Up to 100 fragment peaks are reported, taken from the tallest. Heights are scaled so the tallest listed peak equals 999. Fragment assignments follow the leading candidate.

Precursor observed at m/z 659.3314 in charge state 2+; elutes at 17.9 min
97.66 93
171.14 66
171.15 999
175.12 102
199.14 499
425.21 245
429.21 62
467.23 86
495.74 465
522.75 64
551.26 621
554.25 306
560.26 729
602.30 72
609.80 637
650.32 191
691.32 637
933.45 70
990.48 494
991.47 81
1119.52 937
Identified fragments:
171.15: a2
175.12: y1
199.14: b2
425.21: y3
429.21: EGK(gg) internal
467.23: y6++
495.74: y7++
551.26: y8-H2O++
554.25: y4
560.26: y8++
609.80: y9++
650.32: precursor-H2O++
691.32: y5
933.45: y6
990.48: y7
1119.52: y8
Sequences that fit: {"VVEGK(gg)HESYR": "99%"}
PTMs: a diglycine remnant of ubiquitin on K5
Precursor error: +0.7 ppm
Matched intensity: 95%
Cleavages seen: 8 of 9
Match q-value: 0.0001
Measured neutral mass: 1316.648 Da
Residues whose order the peaks leave open: S8-Y9

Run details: The sample material stems from Mus musculus. Enzymatic digestion was performed using trypsin. The mass spectrometer used was Q Exactive, with HCD as the fragmentation method.